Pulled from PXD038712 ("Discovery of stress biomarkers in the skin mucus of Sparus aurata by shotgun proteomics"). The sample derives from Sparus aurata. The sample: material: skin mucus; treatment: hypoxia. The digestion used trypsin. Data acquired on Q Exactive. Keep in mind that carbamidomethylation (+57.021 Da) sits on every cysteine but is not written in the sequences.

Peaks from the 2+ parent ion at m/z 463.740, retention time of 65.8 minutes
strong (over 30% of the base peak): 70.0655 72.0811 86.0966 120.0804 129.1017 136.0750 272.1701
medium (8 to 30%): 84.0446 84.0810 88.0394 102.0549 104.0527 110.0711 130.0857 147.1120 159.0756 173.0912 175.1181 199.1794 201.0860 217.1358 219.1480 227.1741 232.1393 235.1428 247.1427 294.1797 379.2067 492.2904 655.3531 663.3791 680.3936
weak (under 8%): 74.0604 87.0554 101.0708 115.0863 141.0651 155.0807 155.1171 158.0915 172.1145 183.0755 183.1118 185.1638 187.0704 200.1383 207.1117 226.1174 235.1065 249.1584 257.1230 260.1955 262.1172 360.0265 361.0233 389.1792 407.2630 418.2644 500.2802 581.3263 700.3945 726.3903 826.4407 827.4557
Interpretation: EAAYLFGR (confidence 99%)
PTMs: none
Elemental formula: C43H63N11O12
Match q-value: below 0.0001
Observed mass: 925.465 Da
Marked peaks:
mz,ion
136.08,imm(Y)
86.10,imm(L/I)
120.08,imm(F)
492.29,y4
379.21,y3
175.12,y1
173.09,a2
102.05,a1
84.04,imm(E-H2O)
655.35,y5
201.09,b2
232.14,y2
726.39,y6
183.08,b2-H2O
158.09,y1-NH3